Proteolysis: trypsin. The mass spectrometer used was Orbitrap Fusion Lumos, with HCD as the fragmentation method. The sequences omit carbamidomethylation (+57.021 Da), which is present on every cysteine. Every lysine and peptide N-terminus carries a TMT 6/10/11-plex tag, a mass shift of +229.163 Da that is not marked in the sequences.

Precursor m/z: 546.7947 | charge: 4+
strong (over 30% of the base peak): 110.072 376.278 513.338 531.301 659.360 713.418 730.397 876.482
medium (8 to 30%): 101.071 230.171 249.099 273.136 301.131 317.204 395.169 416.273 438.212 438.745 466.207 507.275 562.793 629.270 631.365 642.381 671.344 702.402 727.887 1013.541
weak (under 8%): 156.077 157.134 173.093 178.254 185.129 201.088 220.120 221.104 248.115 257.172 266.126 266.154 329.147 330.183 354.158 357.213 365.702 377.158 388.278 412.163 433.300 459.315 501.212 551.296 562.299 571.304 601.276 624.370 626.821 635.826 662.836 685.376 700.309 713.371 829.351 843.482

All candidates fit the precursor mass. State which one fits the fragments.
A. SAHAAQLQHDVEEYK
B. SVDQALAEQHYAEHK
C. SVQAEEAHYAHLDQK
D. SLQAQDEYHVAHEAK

The answer is SVDQALAEQHYAEHK, option B. Series b and y, matched ions: 2 for A, 20 for B, 3 for C and 4 for D.

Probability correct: 0.99
Matched peaks:
| m/z | ion |
|---|---|
| 376.28 | y_1 +K |
| 513.34 | y_2 +H |
| 257.17 | y_2^2 |
| 642.38 | y_3 +E |
| 713.42 | y_4 +A |
| 357.21 | y_4^2 |
| 876.48 | y_5 +Y |
| 438.75 | y_5^2 |
| 1013.54 | y_6 +H |
| 507.28 | y_6^2 |
| 571.30 | y_7^2 +Q |
| 635.83 | y_8^2 +E |
| 671.34 | y_9^2 +A |
| 727.89 | y_10^2 +L |
| 317.20 | b_1 +S |
| 416.27 | b_2 +V |
| 531.30 | b_3 +D |
| 659.36 | b_4 +Q |
| 730.40 | b_5 +A |
| 843.48 | b_6 +L |
| 624.37 | y_3-H2O |
| 562.30 | y_7-H2O^2 |
| 562.79 | y_7-NH3^2 |
| 626.82 | y_8-H2O^2 |
| 662.84 | y_9-NH3^2 |
| 713.37 | b_5-NH3 |
| 388.28 | a_2 |
| 631.37 | a_4 |
| 702.40 | a_5 |
| 157.13 | int(AL-CO) |
| 173.09 | int(AE-CO) |
| 185.13 | int(AL) |
| 201.09 | int(AE) |
| 266.13 | int(QH) |
| 273.14 | int(HY-CO) |
| 301.13 | int(HY) |
| 329.15 | int(AEQ) |
| 377.16 | int(EQH-H2O) |
| 395.17 | int(EQH) |
| 466.21 | int(AEQH) |
| 501.21 | int(HYAE) |
| 101.07 | immonium Q |
| 110.07 | immonium H |
| 230.17 | tag ion |